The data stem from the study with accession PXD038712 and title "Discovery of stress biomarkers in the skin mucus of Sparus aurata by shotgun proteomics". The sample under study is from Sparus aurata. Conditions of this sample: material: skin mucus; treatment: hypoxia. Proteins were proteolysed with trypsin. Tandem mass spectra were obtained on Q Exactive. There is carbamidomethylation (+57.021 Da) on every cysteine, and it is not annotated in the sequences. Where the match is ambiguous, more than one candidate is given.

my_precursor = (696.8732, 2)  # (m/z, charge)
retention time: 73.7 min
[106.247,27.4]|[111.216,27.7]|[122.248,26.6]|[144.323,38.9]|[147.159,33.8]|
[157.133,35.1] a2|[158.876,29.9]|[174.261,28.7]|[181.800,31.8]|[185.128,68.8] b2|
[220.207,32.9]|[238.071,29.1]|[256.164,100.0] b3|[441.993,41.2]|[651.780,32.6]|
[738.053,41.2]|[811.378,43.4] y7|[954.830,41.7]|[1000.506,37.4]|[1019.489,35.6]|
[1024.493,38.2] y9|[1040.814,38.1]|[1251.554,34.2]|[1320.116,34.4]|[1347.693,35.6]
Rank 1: LAAIVNDESFVSK [90%]
PTMs: none | Monoisotopic mass: 1391.7296 Da | Precursor error: +1.6 ppm | Bonds covered: 4 of 12 | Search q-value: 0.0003 | Protein: Pre-mRNA-splicing factor SYF1 (XAB2, A0A671XFX3) | Location: 222-234 | Species: Sparus aurata